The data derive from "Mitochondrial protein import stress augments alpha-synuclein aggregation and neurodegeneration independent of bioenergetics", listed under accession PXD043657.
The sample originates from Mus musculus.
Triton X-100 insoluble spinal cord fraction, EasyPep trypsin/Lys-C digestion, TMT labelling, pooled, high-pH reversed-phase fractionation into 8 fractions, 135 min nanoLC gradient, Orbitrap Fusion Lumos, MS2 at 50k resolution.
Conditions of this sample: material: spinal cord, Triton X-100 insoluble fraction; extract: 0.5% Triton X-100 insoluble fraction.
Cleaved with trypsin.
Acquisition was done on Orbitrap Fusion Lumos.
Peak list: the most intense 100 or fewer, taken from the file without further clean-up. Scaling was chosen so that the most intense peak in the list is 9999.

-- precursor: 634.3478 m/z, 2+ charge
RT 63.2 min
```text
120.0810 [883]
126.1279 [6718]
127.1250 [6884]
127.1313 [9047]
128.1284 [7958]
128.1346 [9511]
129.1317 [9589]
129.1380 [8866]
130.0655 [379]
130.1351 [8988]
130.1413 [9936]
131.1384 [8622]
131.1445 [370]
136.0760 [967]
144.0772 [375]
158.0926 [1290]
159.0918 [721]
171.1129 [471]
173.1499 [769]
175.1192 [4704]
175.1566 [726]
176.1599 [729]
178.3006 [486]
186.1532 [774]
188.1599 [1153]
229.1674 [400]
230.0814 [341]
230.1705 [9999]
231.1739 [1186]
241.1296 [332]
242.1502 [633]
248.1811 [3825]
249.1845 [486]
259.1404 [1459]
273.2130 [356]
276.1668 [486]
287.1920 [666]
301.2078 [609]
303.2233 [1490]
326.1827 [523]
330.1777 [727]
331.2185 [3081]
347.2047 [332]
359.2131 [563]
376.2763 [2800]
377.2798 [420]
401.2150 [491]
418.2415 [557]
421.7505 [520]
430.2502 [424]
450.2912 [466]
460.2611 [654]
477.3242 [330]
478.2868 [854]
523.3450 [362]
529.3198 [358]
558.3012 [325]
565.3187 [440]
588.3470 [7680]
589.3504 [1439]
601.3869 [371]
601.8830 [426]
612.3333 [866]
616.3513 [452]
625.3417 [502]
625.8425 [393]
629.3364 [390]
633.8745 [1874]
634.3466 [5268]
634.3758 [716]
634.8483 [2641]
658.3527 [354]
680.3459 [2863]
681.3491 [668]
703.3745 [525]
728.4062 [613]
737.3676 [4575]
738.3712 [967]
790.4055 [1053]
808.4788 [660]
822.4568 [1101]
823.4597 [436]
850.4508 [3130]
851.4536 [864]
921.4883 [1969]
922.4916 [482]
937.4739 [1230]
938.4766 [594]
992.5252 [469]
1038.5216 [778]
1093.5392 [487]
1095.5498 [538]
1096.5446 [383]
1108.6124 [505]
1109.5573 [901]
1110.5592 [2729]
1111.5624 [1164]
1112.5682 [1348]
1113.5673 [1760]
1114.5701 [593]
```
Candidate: [TMT6plex]-TFSDGLAATR - almost certain
Molecular formula: C52[13C]4H91N14[15N]O18
Calculated mass: 1266.6771 Da
Error: +3.1 ppm
Intensity explained: 80%
Cleavages seen: 9 of 9
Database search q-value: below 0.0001
Protein: Pleckstrin homology-like domain family B member 1 (Phldb1, Q6PDH0)
Protein positions: 429-438
Protein's organism: Mus musculus
Measured neutral mass: 1266.681 Da
Order not fixed by the main ion series: none
Peak labels:
230.1705,cleaved tag
130.1413,reporter ion
129.1317,reporter ion
128.1346,reporter ion
127.1313,reporter ion
130.1351,reporter ion
129.1380,reporter ion
131.1384,reporter ion
128.1284,reporter ion
588.3470,y6
127.1250,reporter ion
126.1279,reporter ion
634.3466,p^2
175.1192,y1
737.3676,b5
850.4508,b6
331.2185,b1
680.3459,b4
634.8483,p^2 iso1
921.4883,b7
303.2233,a1
259.1404,y2-NH3
589.3504,y6 iso1
158.0926,y1-NH3
937.4739,y9
231.1739,cleaved tag iso1
822.4568,a6
790.4055,y8
738.3712,b5 iso1
120.0810,imm. F
851.4536,b6 iso1
478.2868,b2
330.1777,y3-NH3
681.3491,b4 iso1
242.1502,internal GLA
938.4766,y9 iso1
418.2415,y4
703.3745,y7
625.3417,p-H2O^2
401.2150,y4-NH3
276.1668,y2
922.4916,b7 iso1
171.1129,internal GL
992.5252,b8
450.2912,a2
565.3187,b3
823.4597,a6 iso1
625.8425,p-H2O^2 iso1
131.1445,reporter ion
347.2047,y3
Probably co-isolated: [TMT6plex]-AWGNNQDGVVASQPAR, charge 3, m/z 633.66; its peaks: y5 558.3012, y6 629.3364, b4 658.3527, y7 728.4062